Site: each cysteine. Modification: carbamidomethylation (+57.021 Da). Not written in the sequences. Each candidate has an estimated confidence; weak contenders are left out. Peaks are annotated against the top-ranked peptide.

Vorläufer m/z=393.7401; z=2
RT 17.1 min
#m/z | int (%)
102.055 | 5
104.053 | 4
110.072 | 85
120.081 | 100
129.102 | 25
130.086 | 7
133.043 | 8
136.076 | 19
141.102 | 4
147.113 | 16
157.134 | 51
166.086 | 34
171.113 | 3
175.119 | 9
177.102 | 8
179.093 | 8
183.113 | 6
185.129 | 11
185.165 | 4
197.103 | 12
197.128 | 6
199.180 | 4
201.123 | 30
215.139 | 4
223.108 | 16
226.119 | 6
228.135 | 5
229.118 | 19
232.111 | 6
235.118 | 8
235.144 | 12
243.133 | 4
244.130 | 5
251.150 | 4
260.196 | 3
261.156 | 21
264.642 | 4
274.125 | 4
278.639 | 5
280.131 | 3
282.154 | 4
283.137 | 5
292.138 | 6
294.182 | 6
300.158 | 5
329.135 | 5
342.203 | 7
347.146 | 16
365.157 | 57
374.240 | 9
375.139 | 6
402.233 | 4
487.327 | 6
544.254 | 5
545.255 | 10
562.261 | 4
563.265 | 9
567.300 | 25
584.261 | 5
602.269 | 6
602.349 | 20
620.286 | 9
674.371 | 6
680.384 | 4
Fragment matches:
- a2, 157.134
- y1-H2O, 129.102
- y2, 261.156
- y5, 602.349
- y1, 147.113
- b2, 185.129
- y3, 374.240
- y1-NH3, 130.086
- y4, 487.327
- y2-NH3, 244.130
- b3, 300.158
Possible sequences:
- ALDLLNK, probability 99%
Elemental formula: C35H63N9O11 | Calculated mass: 785.4647 Da | Error: +1.2 ppm | Intensity explained: 21% | Backbone bonds with an ion: 5 of 6 | Protein match: Protein THO1 (THO1, P40040) | Protein positions: 129-135 | Organism: Saccharomyces cerevisiae

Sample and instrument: The sample comes from Saccharomyces cerevisiae. The study asks how glucose availability, via the Ras-cAMP-PKA pathway, regulates histone H3K4 trimethylation through phosphorylation of the demethylase Jhd2 by the PKA subunit Tpk2. Affinity purification-mass spectrometry of tagged Jhd2 and Tpk2 from yeast was used to find interacting proteins and to map Jhd2 phosphorylation sites (S321, S340). Conditions of this sample: material: affinity-purified protein complexes from cell lysate; medium: YPD rich medium; time: grown to OD600 1.0; extract: anti-FLAG or IgG bead affinity purification, on-bead trypsin digest. The peptides come from proteins digested with trypsin. Instrument: Q Exactive HF (fragmentation by HCD).